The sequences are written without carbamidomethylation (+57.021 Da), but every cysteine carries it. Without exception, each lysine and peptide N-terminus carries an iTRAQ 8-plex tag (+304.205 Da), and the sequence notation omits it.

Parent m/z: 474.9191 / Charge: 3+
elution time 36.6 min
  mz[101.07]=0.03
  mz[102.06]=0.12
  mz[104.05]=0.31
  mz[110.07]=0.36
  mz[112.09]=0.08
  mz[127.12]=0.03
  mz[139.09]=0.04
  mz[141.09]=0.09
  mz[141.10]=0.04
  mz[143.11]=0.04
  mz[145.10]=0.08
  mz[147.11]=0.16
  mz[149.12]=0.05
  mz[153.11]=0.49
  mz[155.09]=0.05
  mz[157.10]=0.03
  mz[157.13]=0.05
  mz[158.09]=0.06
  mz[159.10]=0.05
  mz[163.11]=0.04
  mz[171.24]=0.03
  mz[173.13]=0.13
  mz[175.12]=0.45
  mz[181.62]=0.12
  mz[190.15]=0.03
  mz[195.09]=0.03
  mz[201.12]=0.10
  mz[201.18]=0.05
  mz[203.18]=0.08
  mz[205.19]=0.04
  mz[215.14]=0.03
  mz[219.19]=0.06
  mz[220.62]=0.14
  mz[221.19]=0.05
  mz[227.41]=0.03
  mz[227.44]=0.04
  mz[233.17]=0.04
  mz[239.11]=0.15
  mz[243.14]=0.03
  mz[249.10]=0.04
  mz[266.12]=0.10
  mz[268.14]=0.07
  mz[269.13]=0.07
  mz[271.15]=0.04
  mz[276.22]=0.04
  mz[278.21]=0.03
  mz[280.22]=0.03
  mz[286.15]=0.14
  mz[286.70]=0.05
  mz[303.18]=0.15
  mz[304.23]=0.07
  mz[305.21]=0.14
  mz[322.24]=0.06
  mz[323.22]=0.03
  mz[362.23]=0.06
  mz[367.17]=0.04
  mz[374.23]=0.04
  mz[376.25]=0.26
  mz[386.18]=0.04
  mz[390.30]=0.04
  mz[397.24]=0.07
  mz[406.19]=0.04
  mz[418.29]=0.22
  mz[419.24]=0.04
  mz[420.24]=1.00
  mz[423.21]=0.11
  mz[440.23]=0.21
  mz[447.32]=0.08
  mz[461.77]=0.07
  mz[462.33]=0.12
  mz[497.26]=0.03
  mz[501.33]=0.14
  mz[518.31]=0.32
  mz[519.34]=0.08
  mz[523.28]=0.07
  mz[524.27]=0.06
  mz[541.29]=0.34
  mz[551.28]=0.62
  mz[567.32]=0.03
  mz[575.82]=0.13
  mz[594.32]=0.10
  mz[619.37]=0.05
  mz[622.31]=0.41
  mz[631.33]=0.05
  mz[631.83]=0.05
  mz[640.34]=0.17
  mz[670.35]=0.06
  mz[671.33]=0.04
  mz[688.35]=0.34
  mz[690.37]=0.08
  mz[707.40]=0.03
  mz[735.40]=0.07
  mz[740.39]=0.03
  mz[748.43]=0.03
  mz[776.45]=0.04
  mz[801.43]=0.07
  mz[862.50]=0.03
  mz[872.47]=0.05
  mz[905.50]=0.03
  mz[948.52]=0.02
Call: N(deam)MALFTHQR
Probability correct: 99%
Modifications: deamidation on N1
Mass error: -2.6 ppm
Backbone bonds with an ion: 8 of 8
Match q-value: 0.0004
Observed mass: 1421.735 Da
Order not fixed by the main ion series: none
Ion assignments: 101.07 = imm(Q), 104.05 = imm(M), 110.07 = imm(H), 112.09 = imm(R-NH3), 158.09 = y1-NH3, 175.12 = y1, 220.62 = y3++, 239.11 = int. TH, 266.12 = int. HQ, 271.15 = y4++, 286.15 = y2-NH3, 303.18 = y2, 367.17 = int. THQ, 386.18 = int. FTH, 420.24 = b1, 423.21 = y3-NH3, 440.23 = y3, 523.28 = a2, 541.29 = y4, 551.28 = b2, 594.32 = a3, 622.31 = b3, 670.35 = y5-H2O, 671.33 = y5-NH3, 688.35 = y5, 735.40 = b4, 801.43 = y6, 872.47 = y7

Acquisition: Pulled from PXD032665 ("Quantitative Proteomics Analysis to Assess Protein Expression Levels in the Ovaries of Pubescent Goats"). Origin (species): Capra hircus. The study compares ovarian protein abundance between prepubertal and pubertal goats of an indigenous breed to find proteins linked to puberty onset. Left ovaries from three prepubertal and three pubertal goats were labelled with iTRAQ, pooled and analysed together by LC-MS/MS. Sample details: strain: Anhui white goat; material: ovary; itraq mix: prepubertal and pubertal ovaries. Protein digestion was performed with trypsin. Acquisition instrument: Q Exactive HF.